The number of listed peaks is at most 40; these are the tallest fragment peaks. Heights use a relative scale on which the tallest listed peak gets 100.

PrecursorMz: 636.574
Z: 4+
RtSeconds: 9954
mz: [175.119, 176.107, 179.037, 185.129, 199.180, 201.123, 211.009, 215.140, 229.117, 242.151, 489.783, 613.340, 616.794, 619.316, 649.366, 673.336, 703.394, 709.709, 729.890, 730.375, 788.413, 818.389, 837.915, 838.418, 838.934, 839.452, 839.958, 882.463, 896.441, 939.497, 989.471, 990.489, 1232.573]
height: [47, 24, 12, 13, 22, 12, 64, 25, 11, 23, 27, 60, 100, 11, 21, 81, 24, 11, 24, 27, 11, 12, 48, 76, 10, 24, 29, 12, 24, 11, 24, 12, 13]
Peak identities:
ion	m/z
y1	175.119
b6	613.340
y10 2+	616.794
y11 2+	673.336
y12 2+	729.890
y14 2+	837.915
y14 2+ iso1	838.418
y8	989.471
y10	1232.573
What it could be:
  LRGTANQQSELLGWFEDKAHSR (prob. 90%)
Chemical formula: C110H171N35O35; Explained intensity: 50%; Source protein: Cell division protein ZapE (PP_2352, Q88KD8); Protein positions: 35-56; Taxon: Pseudomonas putida; Precursor neutral mass: 2542.267 Da

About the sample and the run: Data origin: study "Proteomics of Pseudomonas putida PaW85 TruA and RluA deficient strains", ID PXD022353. The sample under study is from Pseudomonas putida KT2440. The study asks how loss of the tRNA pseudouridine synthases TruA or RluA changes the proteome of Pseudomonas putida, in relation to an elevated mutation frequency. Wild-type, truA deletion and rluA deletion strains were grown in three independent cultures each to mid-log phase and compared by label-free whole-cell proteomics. Cells grown in M9 glucose + casamino acids to mid-log (OD580 ~1.0); whole-cell proteome trypsin digested; label-free LC-MS/MS on Agilent 1200 nanoLC with LTQ Orbitrap XL; MaxQuant/Perseus quantification. Sample details: strain: PaW85 (KT2440 isogenic); material: whole cells; genotype: truA deletion; medium: M9 glucose + casamino acids; time: mid-log phase. The proteins had been digested by trypsin. Recorded on LTQ Orbitrap XL.